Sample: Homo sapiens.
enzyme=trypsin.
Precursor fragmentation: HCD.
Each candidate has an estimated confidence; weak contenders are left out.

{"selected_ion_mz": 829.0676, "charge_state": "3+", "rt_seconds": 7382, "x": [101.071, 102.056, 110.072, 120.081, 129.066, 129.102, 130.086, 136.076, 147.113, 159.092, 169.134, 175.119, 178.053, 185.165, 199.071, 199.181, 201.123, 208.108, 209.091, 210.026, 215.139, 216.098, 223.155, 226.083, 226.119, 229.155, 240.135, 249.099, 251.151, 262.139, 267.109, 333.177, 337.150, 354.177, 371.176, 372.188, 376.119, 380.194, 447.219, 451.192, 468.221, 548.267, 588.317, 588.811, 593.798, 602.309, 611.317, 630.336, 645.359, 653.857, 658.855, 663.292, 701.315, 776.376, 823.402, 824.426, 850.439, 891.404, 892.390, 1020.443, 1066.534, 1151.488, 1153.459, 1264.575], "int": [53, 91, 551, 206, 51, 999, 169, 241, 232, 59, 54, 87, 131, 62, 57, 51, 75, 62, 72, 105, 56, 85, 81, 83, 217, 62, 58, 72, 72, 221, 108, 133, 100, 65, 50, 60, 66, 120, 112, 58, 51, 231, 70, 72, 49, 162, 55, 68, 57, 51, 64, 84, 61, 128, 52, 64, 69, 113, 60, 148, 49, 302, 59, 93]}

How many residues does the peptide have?
It contains 21 residues.

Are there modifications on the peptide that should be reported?
No, none.

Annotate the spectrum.
102.056: a1 | 110.072: Imm-H | 129.102: y1-H2O | 130.086: y1-NH3 | 147.113: y1 | 216.098: a2 | 223.155: HI-CO internal | 226.083: b2-H2O | 249.099: EH-H2O internal | 251.151: HI internal | 262.139: y2 | 267.109: EH internal | 333.177: y3 | 354.177: b3-H2O | 372.188: b3 | 376.119: MED internal | 380.194: IEH internal | 447.219: y4 | 468.221: b4-H2O | 548.267: y5 | 602.309: b10-H2O^2+ | 611.317: b10^2+ | 658.855: b11-H2O^2+ | 663.292: y6 | 701.315: y12^2+ | 776.376: y7 | 824.426: b7-H2O | 891.404: y8 | 1020.443: y9 | 1151.488: y10 | 1264.575: y11

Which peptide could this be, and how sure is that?
1) ENKNEKVIEHIMEDLDTNADK [0.99]

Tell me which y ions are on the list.
y1, y2, y3, y4, y5, y6, y7, y8, y9, y10, y11 and y12.

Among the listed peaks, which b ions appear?
b3 and b10.

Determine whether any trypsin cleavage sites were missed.
2, namely after K3 and K6.